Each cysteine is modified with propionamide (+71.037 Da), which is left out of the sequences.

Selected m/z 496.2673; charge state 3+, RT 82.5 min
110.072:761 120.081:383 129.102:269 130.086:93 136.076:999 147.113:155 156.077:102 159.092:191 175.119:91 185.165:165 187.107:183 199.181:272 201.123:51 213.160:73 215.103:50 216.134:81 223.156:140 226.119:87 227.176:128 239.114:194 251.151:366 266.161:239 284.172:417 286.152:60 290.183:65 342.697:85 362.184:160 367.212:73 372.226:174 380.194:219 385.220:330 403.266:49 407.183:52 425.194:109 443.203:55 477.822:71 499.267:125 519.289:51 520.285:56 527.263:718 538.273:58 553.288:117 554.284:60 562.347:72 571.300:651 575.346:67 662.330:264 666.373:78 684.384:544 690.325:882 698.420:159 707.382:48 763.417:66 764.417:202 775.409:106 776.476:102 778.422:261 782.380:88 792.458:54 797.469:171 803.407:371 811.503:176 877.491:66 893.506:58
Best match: HLEFYLLWTHK 0.99
PTMs: none
Chemical formula: C74H103N17O16
Precursor mass error: +2.1 ppm
Intensity explained: 77%
Bonds covered: 9 of 10
Species: Homo sapiens
Observed mass: 1485.780 Da
Order not shown by the fragments: H1-L2
Fragment matches: [(110.072, "imm. H"), (120.081, "imm. F"), (129.102, "y1-H2O"), (130.086, "y1-NH3"), (136.076, "imm. Y"), (147.113, "y1"), (159.092, "imm. W"), (199.181, "int(LL-CO)"), (223.156, "a2"), (227.176, "int(LL)"), (239.114, "int(TH)"), (251.151, "b2"), (266.161, "y2-H2O"), (284.172, "y2"), (286.152, "y4++"), (342.697, "y5++"), (362.184, "b3-H2O"), (367.212, "y3-H2O"), (380.194, "b3"), (385.220, "y3"), (407.183, "int(WTH-H2O)"), (425.194, "int(WTH)"), (499.267, "a4"), (527.263, "b4"), (553.288, "y4-H2O"), (571.300, "y4"), (662.330, "a5"), (666.373, "y5-H2O"), (684.384, "y5"), (690.325, "b5"), (775.409, "a6"), (797.469, "y6"), (803.407, "b6")]

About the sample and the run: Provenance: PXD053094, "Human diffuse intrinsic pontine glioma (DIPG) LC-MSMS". The sample under study is from Homo sapiens. Protein cleavage by trypsin. MS2 spectra: HCD, acquired on Q Exactive HF.